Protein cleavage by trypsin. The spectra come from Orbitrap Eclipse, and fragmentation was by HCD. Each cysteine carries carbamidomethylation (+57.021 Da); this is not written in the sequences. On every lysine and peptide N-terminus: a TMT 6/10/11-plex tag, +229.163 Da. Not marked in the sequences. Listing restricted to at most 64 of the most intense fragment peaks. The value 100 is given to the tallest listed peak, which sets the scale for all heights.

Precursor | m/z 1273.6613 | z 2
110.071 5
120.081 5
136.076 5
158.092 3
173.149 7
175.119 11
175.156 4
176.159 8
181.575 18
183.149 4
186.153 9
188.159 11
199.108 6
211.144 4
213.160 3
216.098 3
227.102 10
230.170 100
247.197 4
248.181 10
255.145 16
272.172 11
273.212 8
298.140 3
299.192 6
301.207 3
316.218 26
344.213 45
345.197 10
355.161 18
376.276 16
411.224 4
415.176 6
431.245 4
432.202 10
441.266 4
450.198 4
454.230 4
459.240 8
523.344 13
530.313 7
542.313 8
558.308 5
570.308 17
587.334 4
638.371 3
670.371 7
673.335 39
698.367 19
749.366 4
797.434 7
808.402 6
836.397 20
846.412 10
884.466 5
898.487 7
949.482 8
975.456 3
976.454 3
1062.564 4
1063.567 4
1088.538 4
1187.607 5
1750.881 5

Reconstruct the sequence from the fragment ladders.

With a charge of 2+, the precursor at m/z 1273.6613 amounts to 2545.308 Da as a neutral molecule.

The y ladder begins at 19.018 (water plus a proton) and is read from the C-terminus:
y1 175.119: +156.101 = R
y2 272.172: +97.053 = P
y3 432.202: +160.030 = C(+57.02)
y(n) 846.412: +414.210 = an unread stretch
y(n) 975.456: +129.044 = E
y(n) 1088.538: +113.082 = L/I
y(n) 1187.607: +99.069 = V
Remaining mass between the last y ion and MH+: 1358.71 = an unread stretch

b ions in order from the N-terminus, measured from a proton (1.007):
b1 344.213: +343.206 = N with the terminal +229.16
b2 441.266: +97.053 = P
b3 570.308: +129.042 = E
b4 698.367: +128.059 = Q
b5 797.434: +99.067 = V
b6 884.466: +87.032 = S

From b 884.466, y 1187.607 and the neutral mass: 475.25 = an unread stretch

Sequence with mass gaps: NPEQVS[475.25 Da]VLE[414.210 Da]CPR. Each L may be isoleucine.

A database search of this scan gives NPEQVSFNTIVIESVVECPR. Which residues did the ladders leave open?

475.25 Da is FNTI, whose residues add up to 475.243.
414.210 Da is SVVE, whose residues add up to 414.211.
The peptide's calculated mass is 2545.305 Da.

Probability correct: 99%
Labelled peaks:
| m/z | ion |
|---|---|
| 175.119 | y1+ |
| 272.172 | y2+ |
| 432.202 | y3+ |
| 846.412 | y7+ |
| 975.456 | y8+ |
| 1088.538 | y9+ |
| 1187.607 | y10+ |
| 344.213 | b1+ |
| 441.266 | b2+ |
| 570.308 | b3+ |
| 698.367 | b4+ |
| 797.434 | b5+ |
| 884.466 | b6+ |
| 158.092 | y1-NH3+ |
| 255.145 | y2-NH3+ |
| 415.176 | y3-NH3+ |
| 316.218 | a1+ |
| 542.313 | a3+ |
| 670.371 | a4+ |
| 355.161 | internal PEQ |
| 450.198 | internal SFNT |
| 454.230 | internal PEQV |
| 120.081 | imm F |
| 230.170 | tag ion |
| 976.454 | y8+ iso1 |